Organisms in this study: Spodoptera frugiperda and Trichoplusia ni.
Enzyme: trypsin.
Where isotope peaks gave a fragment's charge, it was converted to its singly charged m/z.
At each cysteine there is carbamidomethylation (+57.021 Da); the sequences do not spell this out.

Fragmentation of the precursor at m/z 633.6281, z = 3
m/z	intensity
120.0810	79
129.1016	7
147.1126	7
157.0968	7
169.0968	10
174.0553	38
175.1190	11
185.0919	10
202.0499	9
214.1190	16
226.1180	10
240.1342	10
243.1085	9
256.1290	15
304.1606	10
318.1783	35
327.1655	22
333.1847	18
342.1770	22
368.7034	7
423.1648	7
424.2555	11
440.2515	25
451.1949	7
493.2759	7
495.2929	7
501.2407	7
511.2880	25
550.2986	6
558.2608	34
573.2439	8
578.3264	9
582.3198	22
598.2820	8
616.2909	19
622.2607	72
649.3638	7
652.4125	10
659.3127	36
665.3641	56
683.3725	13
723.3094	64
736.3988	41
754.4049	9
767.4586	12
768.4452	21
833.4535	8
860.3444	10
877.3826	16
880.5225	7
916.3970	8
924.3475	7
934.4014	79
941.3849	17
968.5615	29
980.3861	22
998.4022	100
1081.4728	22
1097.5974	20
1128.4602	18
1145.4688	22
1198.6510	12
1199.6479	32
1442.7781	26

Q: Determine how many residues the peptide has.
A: Residue count: 18.

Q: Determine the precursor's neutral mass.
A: Neutral mass = 3 × (m/z − 1.00728) = 1897.862 Da.

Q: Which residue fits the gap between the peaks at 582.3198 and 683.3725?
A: The gap equals 101.0527 and corresponds to threonine (T), which has a residue mass of 101.0477.

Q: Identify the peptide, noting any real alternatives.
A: SPAALAATAFGW[+31.9898]TGNM[+15.9949]ER (0.90)

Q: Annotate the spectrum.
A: y1 +R (175.1190), y2 +E (304.1606), y3 +M[+15.9949] (451.1949), y5 +GN (622.2607), y6 +T (723.3094), y7 +W[+31.9898] (941.3849), y8 +G (998.4022), y9 +F (1145.4688), y9(2+) (573.2439), b2 +SP (185.0919), b3 +A (256.1290), b4 +A (327.1655), b5 +L (440.2515), b6 +A (511.2880), b7 +A (582.3198), b8 +T (683.3725), b9 +A (754.4049), y4-CH4SO (501.2407), y5-CH4SO (558.2608), y6-CH4SO (659.3127), y7-CH4SO (877.3826), y7-NH3 (924.3475), y8-CH4SO (934.4014), y8-H2O (980.3861), y9-CH4SO (1081.4728), b6-H2O (493.2759), b8-H2O (665.3641), b9-H2O (736.3988), a2 (157.0968), int PA (169.0968), int PAA (240.1342), int FGW[+31.9898] (423.1648), int PAALA (424.2555), int PAALAA (495.2929), F immonium (120.0810)